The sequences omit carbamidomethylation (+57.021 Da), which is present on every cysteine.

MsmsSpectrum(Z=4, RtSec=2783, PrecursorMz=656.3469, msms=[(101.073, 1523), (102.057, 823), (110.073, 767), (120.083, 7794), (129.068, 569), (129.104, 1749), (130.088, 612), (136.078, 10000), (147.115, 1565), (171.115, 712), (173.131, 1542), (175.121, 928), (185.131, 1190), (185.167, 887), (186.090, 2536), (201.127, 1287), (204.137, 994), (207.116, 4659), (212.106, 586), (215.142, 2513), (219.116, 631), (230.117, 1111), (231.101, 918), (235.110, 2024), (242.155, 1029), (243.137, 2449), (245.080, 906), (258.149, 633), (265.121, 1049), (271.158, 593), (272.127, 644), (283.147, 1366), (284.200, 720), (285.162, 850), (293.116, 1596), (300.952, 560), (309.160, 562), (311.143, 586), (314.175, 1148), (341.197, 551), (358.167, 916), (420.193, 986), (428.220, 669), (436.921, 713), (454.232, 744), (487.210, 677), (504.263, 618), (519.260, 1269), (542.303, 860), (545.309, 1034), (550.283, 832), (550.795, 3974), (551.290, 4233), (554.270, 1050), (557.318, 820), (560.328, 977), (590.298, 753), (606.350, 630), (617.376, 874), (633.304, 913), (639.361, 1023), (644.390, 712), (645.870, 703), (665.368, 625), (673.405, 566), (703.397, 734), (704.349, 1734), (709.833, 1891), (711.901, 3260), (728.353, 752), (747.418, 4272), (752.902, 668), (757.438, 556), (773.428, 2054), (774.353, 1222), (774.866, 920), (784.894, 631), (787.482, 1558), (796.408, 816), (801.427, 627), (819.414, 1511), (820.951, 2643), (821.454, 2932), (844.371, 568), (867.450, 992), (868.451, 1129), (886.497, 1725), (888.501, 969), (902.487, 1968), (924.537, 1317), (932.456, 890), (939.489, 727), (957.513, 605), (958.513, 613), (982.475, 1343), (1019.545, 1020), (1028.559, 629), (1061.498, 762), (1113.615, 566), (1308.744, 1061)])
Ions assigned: y1 +K (147.115) | y6 (617.376) | y8 +GL (787.482) | y9 +H (924.537) | y12++ +SSL (606.350) | y13 +P (1308.744) | y13+++ (436.921) | y14++ +N (711.901) | y15++ +A (747.418) | y16++ +F (820.951) | y17++ +Y (902.487) | b2 +AY (235.110) | b4 +GQ (420.193) | b5 +V (519.260) | b6 +A (590.298) | b8 +TQ (819.414) | b9 +Y (982.475) | y1-H2O (129.104) | y1-NH3 (130.088) | y2-H2O (258.149) | y13-H2O++ (645.870) | y18-H2O++ (957.513) | a2 (207.116) | PSS internal (272.127) | GQV internal (285.162) | Q immonium (101.073) | E immonium (102.057) | H immonium (110.073) | F immonium (120.083) | Y immonium (136.078) | y16++ isotope (821.454)
Possible identities: {"AYGQVATQYFANPSSLHGLGGKVEK": "99%"}
Modifications: none; Formula: C118H180N32O36; Theoretical neutral mass: 2621.3238 Da; Intensity explained: 46%; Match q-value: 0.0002

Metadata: Sample details: material: bacterial cells; medium: meat simulation medium; time: exponential growth phase. The enzyme used for digestion was trypsin. Instrument: Q Exactive HF-X (fragmentation by HCD).